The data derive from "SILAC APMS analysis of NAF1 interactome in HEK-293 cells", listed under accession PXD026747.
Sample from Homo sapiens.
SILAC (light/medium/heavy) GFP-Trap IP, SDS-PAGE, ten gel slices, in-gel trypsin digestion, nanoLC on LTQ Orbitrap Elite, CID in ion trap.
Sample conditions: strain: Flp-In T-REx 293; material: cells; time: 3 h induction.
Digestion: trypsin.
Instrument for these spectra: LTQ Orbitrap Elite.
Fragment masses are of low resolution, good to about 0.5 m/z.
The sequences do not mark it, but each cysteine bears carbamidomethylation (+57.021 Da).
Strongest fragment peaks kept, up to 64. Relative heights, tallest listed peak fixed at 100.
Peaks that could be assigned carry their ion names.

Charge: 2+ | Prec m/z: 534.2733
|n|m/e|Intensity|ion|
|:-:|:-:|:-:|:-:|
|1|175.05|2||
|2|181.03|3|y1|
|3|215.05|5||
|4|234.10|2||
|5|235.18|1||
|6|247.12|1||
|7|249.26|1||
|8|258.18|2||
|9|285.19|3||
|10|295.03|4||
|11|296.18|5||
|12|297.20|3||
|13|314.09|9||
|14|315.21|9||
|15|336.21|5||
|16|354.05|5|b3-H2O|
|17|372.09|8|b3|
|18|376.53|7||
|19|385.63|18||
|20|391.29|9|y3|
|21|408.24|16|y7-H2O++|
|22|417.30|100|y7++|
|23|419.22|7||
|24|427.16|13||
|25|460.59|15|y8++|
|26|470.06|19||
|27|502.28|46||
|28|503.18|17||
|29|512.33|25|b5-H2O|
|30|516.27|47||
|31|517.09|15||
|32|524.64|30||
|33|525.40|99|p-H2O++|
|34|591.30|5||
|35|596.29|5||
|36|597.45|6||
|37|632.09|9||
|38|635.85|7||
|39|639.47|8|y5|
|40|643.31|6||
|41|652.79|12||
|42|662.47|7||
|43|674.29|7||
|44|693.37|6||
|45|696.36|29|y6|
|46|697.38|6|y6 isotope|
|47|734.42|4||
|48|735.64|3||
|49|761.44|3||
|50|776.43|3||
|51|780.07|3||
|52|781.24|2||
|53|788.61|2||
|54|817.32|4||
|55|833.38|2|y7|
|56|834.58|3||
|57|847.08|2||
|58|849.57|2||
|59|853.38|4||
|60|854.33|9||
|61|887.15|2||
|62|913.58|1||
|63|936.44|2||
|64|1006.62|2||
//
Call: FSHGTM[+15.9949]PLR[+6.0201] (0.99)
Calculated monoisotopic mass: 1066.5325 Da
Mass error: -0.5 ppm
Backbone bonds with an ion: 6 of 8
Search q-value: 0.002
Source protein: Very-long-chain enoyl-CoA reductase (TECR, Q9NZ01)
Protein's organism: Homo sapiens
Measured neutral mass: 1066.532 Da
Residues the ladder does not order: T5-M6, P7-L8